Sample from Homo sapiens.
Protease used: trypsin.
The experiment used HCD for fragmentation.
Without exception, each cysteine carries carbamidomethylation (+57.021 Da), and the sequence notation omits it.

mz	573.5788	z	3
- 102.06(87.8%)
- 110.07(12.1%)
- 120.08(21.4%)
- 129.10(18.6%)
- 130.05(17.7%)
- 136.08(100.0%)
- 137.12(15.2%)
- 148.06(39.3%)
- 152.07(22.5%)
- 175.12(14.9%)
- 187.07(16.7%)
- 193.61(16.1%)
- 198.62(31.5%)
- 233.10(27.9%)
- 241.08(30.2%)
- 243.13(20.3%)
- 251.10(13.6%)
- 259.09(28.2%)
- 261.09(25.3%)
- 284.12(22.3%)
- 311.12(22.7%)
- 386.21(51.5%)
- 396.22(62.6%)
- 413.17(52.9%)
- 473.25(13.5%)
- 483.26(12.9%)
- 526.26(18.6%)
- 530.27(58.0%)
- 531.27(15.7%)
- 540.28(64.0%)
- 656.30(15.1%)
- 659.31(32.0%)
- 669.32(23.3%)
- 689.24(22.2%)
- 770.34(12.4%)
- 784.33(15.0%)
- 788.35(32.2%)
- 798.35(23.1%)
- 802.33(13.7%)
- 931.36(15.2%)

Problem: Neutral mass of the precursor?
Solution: First m/z − 1.00728, then × 3: 1717.715 Da.

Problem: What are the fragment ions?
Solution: {"immonium E": 102.06, "y1": 175.12, "y4^2+": 193.61, "internal-EPG": 284.12, "y4": 386.21, "internal-EPGE": 413.17, "y5": 473.25, "y6": 530.27, "y7": 659.31, "b6": 689.24, "y8-H2O": 770.34, "b7-H2O": 784.33, "y8": 788.35, "b7": 802.33, "b8": 931.36}

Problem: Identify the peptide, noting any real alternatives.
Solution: M[Oxidation]EPGEELEEEGSPGGR
Assignment confidence: 99%

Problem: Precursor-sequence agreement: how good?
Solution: The theoretical m/z is 573.5773, which gives an error of +2.6 ppm.

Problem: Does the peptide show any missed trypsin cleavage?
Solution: Zero.

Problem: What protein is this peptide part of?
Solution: UPF0696 protein C11orf68 (C11orf68, Q9H3H3), residues 42 to 57.